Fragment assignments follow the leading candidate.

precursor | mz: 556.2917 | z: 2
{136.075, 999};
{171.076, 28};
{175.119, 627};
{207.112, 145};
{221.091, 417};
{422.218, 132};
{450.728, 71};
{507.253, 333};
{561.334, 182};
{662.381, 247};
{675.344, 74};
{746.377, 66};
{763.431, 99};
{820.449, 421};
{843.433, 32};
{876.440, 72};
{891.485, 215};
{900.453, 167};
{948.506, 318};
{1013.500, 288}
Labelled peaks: 175.119 y1; 561.334 y5; 662.381 y6; 763.431 y7; 820.449 y8; 891.485 y9; 948.506 y10; 221.091 b2; 136.075 Imm-Y
Best candidate: YGAGTTTVSVR
Assignment confidence: 0.99
Mods: none
Molecular formula: C47H78N14O17
Calculated monoisotopic mass: 1110.5669 Da
Explained intensity: 71%
Observed mass: 1110.569 Da
Order not fixed by the main ion series: T7-V10

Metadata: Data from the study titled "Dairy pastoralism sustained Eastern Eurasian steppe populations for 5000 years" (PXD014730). Recorded for this sample: organism: Homo sapiens (ancient); material: dental calculus; extract: demineralized, SP3 protein extraction. Protease for the digest: trypsin. For these measurements the instrument was Q Exactive.